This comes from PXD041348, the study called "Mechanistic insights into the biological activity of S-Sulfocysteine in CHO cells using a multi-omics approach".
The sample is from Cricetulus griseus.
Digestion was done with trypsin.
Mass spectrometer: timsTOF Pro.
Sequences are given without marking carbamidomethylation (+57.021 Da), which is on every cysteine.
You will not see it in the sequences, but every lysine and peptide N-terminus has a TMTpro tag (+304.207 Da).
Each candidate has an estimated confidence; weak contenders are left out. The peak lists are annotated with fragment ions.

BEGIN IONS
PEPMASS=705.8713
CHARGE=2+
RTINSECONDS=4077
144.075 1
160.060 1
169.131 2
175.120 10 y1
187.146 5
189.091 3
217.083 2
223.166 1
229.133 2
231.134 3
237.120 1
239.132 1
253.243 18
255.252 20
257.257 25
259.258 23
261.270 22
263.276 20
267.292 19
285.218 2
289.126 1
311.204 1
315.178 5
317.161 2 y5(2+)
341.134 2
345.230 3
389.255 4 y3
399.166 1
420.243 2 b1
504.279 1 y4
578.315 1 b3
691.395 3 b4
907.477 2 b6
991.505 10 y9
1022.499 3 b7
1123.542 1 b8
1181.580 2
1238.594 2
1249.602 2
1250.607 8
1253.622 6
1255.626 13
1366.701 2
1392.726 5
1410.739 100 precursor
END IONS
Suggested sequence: DGTISEDTIR
Est. probability: 90%
Elemental formula: C52[13C]7H100N14[15N]2O23
Matched intensity: 38%
Bonds covered: 8 of 9
Residues the ladder does not order: G2-T3